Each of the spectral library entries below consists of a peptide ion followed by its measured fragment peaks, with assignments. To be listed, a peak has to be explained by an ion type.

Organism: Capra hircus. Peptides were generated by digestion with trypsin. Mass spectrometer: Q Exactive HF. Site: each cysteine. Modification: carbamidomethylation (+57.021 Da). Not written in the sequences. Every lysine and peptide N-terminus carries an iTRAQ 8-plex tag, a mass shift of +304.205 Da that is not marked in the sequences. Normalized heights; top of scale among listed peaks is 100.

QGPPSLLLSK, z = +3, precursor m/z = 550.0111
101.071, Intensität 13 immonium Q / 305.208, Intensität 42 cleaved tag / 433.268, Intensität 67 b1 / 451.315, Intensität 100 y1 / 490.288, Intensität 95 b2 / 538.346, Intensität 67 y2 / 587.343, Intensität 15 b3 / 651.430, Intensität 26 y3 / 753.413, Intensität 47 b5-H2O / 771.425, Intensität 37 b5 /
856.518, Intensität 22 a6 / 884.508, Intensität 50 b6
Estimated probability: 0.99

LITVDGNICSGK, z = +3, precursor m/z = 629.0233
133.043, Intensität 37 immonium C(cam) / 172.072, Intensität 6 internal GN / 173.056, Intensität 7 internal DG / 215.103, Intensität 4 internal VD / 287.099, Intensität 7 internal DGN / 305.208, Intensität 22 cleaved tag / 316.148, Intensität 7 internal TVD / 390.297, Intensität 12 a1 / 418.292, Intensität 100 b1 / 451.314, Intensität 23 y1 /
503.381, Intensität 7 a2 / 508.335, Intensität 46 y2 / 531.376, Intensität 66 b2 / 595.366, Intensität 52 y3 / 614.414, Intensität 31 b3-H2O / 632.424, Intensität 41 b3 / 731.492, Intensität 16 b4 / 737.390, Intensität 4 y4-H2O / 755.397, Intensität 38 y4 / 846.521, Intensität 22 b5 /
903.542, Intensität 19 b6 / 989.583, Intensität 8 a7 / 1017.583, Intensität 43 b7
Estimated probability: 0.99

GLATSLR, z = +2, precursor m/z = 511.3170
112.087, Intensität 13 immonium R-NH3 / 158.091, Intensität 24 y1-NH3 / 175.119, Intensität 100 y1 / 271.177, Intensität 19 y2-NH3 / 288.206, Intensität 8 y2 / 305.210, Intensität 9 cleaved tag / 358.208, Intensität 14 y3-NH3 / 362.230, Intensität 37 b1 / 375.236, Intensität 10 y3 / 447.318, Intensität 17 a2 /
459.254, Intensität 8 y4-NH3 / 475.314, Intensität 40 b2 / 476.283, Intensität 10 y4 / 502.311, Intensität 6 p-H2O++ / 546.352, Intensität 34 b3 / 547.319, Intensität 20 y5 / 629.392, Intensität 13 b4-H2O / 647.401, Intensität 11 b4 / 660.405, Intensität 16 y6 / 716.421, Intensität 19 b5-H2O /
734.430, Intensität 15 b5
Estimated probability: 0.99

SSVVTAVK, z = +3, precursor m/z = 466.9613
173.092, Intensität 15 internal TA / 183.113, Intensität 19 internal VT-H2O / 201.123, Intensität 8 internal VT / 275.695, Intensität 5 y2++ / 305.210, Intensität 12 cleaved tag / 392.241, Intensität 19 b1 / 451.317, Intensität 94 y1 / 461.261, Intensität 54 b2-H2O / 479.273, Intensität 78 b2 / 560.330, Intensität 35 b3-H2O /
578.341, Intensität 100 b3 / 621.420, Intensität 16 y3 / 649.416, Intensität 4 a4 / 677.409, Intensität 28 b4 / 722.468, Intensität 13 y4 / 760.446, Intensität 28 b5-H2O / 778.457, Intensität 8 b5 / 831.484, Intensität 3 b6-H2O / 849.495, Intensität 3 b6
Estimated probability: 0.99

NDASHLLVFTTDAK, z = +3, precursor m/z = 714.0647
110.071, Intensität 100 immonium H / 305.210, Intensität 6 cleaved tag / 406.201, Intensität 31 b5-H2O++ / 415.207, Intensität 85 b5++ / 420.237, Intensität 12 y5++ / 451.315, Intensität 16 y1 / 471.749, Intensität 45 b6++ / 522.354, Intensität 15 y2 / 528.292, Intensität 18 b7++ / 534.280, Intensität 17 b2 /
605.315, Intensität 12 b3 / 664.356, Intensität 4 a4 / 692.347, Intensität 54 b4 / 738.425, Intensität 6 y4 / 801.406, Intensität 5 b12-NH3++ / 829.406, Intensität 17 b5 / 839.474, Intensität 6 y5 / 986.542, Intensität 7 y6
Estimated probability: 0.98